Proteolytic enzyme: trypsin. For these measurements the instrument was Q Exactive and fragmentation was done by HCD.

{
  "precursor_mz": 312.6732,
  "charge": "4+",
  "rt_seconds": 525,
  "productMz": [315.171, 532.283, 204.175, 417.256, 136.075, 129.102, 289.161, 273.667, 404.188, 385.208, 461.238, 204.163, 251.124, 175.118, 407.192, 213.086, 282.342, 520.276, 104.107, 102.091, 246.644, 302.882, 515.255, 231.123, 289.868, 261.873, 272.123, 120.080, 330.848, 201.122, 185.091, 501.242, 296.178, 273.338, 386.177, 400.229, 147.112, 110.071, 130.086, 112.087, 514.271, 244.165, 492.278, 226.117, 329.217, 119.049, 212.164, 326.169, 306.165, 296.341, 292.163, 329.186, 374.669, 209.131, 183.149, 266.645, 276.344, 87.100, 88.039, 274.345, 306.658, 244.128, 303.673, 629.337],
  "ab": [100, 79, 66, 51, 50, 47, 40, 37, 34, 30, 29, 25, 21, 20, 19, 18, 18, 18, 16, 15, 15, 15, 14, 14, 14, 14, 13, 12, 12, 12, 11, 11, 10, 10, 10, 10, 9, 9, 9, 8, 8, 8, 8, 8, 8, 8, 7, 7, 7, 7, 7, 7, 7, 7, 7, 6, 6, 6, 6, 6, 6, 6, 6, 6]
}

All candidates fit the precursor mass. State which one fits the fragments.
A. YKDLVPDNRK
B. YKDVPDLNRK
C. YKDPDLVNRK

A, namely YKDLVPDNRK. How many b and y ions does each candidate match? 10 for A, 5 for B and 5 for C.

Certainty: 99%
Ions assigned: 88.039 Imm-D; 112.087 Imm-R-NH3; 129.102 y1-H2O; 130.086 y1-NH3; 136.075 Imm-Y; 147.112 y1; 209.131 y3 2+; 266.645 y4 2+; 292.163 b2; 306.165 y5-H2O 2+; 306.658 y5-NH3 2+; 315.171 y5 2+; 386.177 internal DNR; 400.229 y3-NH3; 407.192 b3; 417.256 y3; 492.278 a4; 514.271 y4-H2O; 515.255 y4-NH3; 520.276 b4; 532.283 y4; 629.337 y5